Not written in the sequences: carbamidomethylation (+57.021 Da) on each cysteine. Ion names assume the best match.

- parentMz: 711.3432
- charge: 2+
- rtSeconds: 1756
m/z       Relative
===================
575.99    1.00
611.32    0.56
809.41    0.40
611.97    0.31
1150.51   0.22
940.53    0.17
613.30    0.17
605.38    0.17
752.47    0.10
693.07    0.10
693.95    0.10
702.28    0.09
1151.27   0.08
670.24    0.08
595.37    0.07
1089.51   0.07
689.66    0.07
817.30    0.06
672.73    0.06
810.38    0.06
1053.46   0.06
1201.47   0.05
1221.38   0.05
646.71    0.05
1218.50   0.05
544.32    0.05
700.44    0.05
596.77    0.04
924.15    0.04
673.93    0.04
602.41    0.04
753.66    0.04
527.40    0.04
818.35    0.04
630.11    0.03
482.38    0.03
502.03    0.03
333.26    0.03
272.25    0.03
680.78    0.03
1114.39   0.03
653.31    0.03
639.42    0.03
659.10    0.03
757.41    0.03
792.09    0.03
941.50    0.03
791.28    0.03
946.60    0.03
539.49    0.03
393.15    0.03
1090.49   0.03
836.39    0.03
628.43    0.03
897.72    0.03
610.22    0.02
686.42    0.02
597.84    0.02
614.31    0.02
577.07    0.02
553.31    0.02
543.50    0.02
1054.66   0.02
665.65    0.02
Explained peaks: 575.99 (y11++) | 611.32 (y12++) | 809.41 (y8+) | 1150.51 (y11+) | 940.53 (y9+) | 613.30 (b6+) | 605.38 (y6+) | 752.47 (y7+) | 702.28 (p-H2O++) | 670.24 (b7+) | 595.37 (b6-H2O+) | 1089.51 (b11+) | 817.30 (b8+) | 810.38 (y8+ isotope) | 1053.46 (y10+) | 1201.47 (b12-NH3+) | 1218.50 (b12+) | 753.66 (y7+ isotope) | 818.35 (b8+ isotope) | 482.38 (b5+) | 333.26 (y3+) | 272.25 (b3+) | 941.50 (y9+ isotope) | 791.28 (y8-H2O+) | 1090.49 (b11+ isotope) | 614.31 (b6+ isotope) | 1054.66 (y10+ isotope)
Likeliest peptide: AEAPLMGFSNAEGK - high, 99%
Elemental formula: C61H96N16O21S; Calculated monoisotopic mass: 1420.6657 Da; Precursor error: +4.3 ppm; Matched intensity: 68%; Cleavages seen: 9 of 13; Observed mass: 1420.672 Da; Order not fixed by the main ion series: A1-E2, S9-A11, G13-K14

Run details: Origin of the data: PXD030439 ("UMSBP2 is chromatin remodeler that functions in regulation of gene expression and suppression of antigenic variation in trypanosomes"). Species of origin: Trypanosoma brucei. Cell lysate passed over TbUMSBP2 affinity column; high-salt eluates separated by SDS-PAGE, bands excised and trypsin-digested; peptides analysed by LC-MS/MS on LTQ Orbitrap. Experimental condition: material: cell lysate; treatment: affinity pull-down with TbUMSBP2 bait; extract: high-salt eluate, SDS-PAGE gel band, tryptic digest. Peptides were generated by digestion with trypsin. Measured on LTQ Orbitrap (CID). MS2 resolution: low (0.5 m/z tolerance).